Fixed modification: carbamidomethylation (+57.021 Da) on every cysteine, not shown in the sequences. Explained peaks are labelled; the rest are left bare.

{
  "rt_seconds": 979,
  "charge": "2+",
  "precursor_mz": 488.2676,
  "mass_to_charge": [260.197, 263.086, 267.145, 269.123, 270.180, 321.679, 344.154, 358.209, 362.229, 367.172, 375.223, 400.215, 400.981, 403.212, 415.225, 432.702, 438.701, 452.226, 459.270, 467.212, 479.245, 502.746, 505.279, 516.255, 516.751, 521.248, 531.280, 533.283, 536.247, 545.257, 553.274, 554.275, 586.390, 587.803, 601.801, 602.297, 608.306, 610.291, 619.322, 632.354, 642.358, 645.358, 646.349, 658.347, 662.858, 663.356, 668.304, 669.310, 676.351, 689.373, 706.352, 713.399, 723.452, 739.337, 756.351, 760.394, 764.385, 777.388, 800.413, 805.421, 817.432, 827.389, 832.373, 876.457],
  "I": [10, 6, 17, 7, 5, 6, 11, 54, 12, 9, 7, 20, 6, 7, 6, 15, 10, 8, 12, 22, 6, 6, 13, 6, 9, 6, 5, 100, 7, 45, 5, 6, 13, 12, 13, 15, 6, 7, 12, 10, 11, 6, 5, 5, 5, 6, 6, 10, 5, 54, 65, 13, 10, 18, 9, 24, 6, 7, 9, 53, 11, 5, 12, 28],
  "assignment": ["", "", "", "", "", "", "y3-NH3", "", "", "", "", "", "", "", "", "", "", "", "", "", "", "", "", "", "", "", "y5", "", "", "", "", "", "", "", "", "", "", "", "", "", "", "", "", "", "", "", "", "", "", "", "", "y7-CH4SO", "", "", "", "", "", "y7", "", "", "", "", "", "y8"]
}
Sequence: VVVM(+15.99)VAGER
Confidence: favoured
Also possible: none found
Precursor neutral mass: 974.521 Da

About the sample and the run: Organism: Myxococcus xanthus DK 1622. Sample details: strain: DK1622 background; material: cells. Digestion enzyme: trypsin. MS/MS on Orbitrap Exploris 480, fragmentation by HCD.